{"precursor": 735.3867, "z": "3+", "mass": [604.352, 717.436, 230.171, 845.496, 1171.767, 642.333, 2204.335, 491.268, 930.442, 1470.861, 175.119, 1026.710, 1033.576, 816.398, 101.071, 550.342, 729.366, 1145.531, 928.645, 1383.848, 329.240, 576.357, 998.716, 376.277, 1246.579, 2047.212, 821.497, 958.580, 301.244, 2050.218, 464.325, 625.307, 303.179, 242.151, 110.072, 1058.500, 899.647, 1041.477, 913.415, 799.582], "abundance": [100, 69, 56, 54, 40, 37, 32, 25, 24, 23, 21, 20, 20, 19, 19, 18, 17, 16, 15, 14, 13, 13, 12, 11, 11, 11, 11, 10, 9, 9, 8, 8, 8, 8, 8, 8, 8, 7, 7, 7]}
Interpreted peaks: 175.119 is y(1) +R | 303.179 is y(2) +Q | 642.333 is y(5) +PNQ | 729.366 is y(6) +S | 816.398 is y(7) +S | 930.442 is y(8) +N | 1058.500 is y(9) +Q | 1145.531 is y(10) +S | 1246.579 is y(11) +T | 491.268 is b(3) +(tmt)-SSS | 604.352 is b(4) +L | 717.436 is b(5) +I | 845.496 is b(6) +Q | 958.580 is b(7) +L | 625.307 is y(5)-NH3 | 913.415 is y(8)-NH3 | 1041.477 is y(9)-NH3 | 576.357 is a(4) | 242.151 is int(IQ) | 101.071 is Q immonium | 230.171 is whole tag
Suggested sequence: (tmt)-SSSLIQLTSQNSSPNQQR (confidence 99%)
Mods: a TMT 6/10/11-plex tag on the N-terminus; Formula: C87[13C]4H155N28[15N]O34; Monoisotopic mass: 2203.1396 Da; Intensity explained: 65%; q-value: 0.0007; Protein: Cleavage and polyadenylation specificity factor subunit 4 (CPSF4, O95639); Organism: Homo sapiens; Neutral mass: 2203.138 Da

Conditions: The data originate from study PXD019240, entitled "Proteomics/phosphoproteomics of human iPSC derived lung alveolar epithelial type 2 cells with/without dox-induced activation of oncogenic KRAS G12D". The sample was prepared from Homo sapiens. Digestion protease: trypsin. Data were collected on Q Exactive HF-X. Where isotope peaks gave a fragment's charge, it was converted to its singly charged m/z.